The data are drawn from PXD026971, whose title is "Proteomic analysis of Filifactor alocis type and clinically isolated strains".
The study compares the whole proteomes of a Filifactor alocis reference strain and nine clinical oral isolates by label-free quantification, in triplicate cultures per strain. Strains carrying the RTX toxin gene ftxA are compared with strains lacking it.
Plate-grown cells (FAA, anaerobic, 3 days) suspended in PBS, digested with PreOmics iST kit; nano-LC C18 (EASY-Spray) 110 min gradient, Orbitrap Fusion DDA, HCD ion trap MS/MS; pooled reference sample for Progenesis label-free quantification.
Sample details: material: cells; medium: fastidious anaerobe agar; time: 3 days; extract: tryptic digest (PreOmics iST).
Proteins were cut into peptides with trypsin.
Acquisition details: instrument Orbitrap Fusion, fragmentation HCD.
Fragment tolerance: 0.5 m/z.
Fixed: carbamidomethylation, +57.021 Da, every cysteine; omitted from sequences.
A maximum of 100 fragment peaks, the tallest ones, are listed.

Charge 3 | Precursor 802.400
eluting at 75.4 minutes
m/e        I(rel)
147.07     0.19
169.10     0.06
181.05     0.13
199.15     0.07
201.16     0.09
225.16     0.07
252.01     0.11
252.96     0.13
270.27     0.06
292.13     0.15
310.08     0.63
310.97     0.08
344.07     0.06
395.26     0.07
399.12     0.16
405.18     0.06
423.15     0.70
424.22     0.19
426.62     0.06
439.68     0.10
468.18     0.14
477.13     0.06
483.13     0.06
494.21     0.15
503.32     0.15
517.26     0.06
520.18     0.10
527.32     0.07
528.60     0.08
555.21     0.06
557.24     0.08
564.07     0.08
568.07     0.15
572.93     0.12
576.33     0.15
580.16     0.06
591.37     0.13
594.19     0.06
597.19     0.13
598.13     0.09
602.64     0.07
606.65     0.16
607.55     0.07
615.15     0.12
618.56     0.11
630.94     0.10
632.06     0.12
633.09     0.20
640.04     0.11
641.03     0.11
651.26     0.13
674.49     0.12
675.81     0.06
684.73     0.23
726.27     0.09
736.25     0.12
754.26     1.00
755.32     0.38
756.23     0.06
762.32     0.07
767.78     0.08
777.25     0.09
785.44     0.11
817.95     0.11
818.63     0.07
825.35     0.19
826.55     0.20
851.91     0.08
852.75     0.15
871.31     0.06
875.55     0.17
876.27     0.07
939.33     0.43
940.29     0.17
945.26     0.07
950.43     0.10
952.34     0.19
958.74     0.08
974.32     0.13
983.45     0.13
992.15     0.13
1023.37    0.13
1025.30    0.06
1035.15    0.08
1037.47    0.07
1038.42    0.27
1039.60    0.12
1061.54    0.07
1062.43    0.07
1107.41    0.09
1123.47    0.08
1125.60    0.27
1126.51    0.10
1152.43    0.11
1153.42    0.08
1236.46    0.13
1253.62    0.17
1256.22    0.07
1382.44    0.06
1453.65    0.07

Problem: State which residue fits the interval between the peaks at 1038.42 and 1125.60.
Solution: For a gap of 87.18, the match is serine (S), with residue mass 87.03.

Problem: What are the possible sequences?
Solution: DHGIPAYPTAEQSVNAM(+15.99)IALYK 99%

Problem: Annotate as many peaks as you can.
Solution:
147.07	y1
310.08	y2
494.21	y4
825.35	y7
939.33	y8
1038.42	y9
1125.60	y10
1253.62	y11
1453.65	y13
252.96	b2
520.18	b5
952.34	b9
1023.37	b10
1152.43	b11
641.03	b12^2+
684.73	b13^2+
225.16	a2
726.27	a7
423.15	y3 or b4
736.25	b7-18 or y6-18
754.26	b7 or y6
826.55	y15^2+ or b16^2+
992.15	y18^2+ or b19^2+
940.29	y8 iso1
1039.60	y9 iso1
1126.51	y10 iso1
1153.42	b11 iso1

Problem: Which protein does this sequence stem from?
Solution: CoA binding domain protein (HMPREF0389_00226, D6GRM0), residues 440 to 461.

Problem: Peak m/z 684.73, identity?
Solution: m/z 684.73 is assigned as b13^2+, that is, the first 13 residues (DHGIPAYPTAEQS), charge 2+.